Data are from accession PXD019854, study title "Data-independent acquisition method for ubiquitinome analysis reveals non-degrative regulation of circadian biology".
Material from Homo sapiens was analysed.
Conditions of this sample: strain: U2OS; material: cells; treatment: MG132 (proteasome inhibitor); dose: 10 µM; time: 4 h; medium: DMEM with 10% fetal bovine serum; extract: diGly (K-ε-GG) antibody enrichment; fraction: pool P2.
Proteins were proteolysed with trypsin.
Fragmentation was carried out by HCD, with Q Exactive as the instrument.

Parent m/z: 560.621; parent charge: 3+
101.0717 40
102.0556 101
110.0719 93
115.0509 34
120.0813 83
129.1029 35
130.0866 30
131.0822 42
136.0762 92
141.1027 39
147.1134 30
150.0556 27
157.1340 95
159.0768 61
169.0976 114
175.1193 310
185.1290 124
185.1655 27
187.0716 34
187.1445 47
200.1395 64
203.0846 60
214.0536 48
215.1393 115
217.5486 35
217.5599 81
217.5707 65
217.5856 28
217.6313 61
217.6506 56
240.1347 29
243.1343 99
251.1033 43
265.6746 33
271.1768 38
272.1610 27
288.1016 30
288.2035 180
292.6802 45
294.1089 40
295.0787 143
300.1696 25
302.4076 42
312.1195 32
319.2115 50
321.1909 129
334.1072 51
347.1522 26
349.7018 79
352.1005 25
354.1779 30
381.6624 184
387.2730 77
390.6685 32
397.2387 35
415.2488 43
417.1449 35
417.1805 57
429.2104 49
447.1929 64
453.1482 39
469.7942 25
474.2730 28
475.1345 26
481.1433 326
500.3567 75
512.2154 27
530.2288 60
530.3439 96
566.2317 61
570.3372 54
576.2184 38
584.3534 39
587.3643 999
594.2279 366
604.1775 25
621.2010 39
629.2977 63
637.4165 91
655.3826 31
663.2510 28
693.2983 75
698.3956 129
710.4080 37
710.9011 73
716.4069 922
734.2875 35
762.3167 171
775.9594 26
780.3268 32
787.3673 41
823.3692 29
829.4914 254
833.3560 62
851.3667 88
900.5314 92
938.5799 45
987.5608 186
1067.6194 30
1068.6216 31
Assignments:
ion	m/z
y1	175.1193
y2	288.2035
y3	530.3439
y3++	265.6746
y4	587.3643
y5	716.4069
y6	829.4914
y6++	415.2488
y7	900.5314
y8	987.5608
b2	295.0787
b3	352.1005
b4	481.1433
b5	594.2279
b6	693.2983
b7	780.3268
b8	851.3667
y2-NH3	271.1768
y4-NH3	570.3372
y5-H2O	698.3956
y5-H2O++	349.7018
y9-H2O	1068.6216
b3-CH4SO	288.1016
b4-CH4SO	417.1449
b5-CH4SO	530.2288
b5-H2O	576.2184
b6-CH4SO	629.2977
b7-H2O	762.3167
b8-CH4SO	787.3673
b8-H2O	833.3560
a4	453.1482
a5	566.2317
a8	823.3692
int. SA-CO	131.0822
int. AL-CO	157.1340
int. SA	159.0768
int. AL	185.1290
int. GE	187.0716
int. EI-CO	215.1393
int. EI	243.1343
int. SAL	272.1610
int. GK[GG]	300.1696
int. M[Oxidation]GE	334.1072
int. EGK[GG]	429.2104
int. M[Oxidation]GEI	447.1929
E immonium	102.0556
Peptide call: M[Oxidation]M[Oxidation]GEIVSALEGK[GG]IR [near certain, 99%]
Modified residues: oxidation on M1, oxidation on M2 and a diglycine remnant of ubiquitin on K12
Elemental formula: C69H122N20O24S2
Explained intensity: 69%
Backbone bonds with an ion: 12 of 13
Source protein: Cyclin-F (CCNF, P41002)
Residues: 393-406
Precursor neutral mass: 1678.841 Da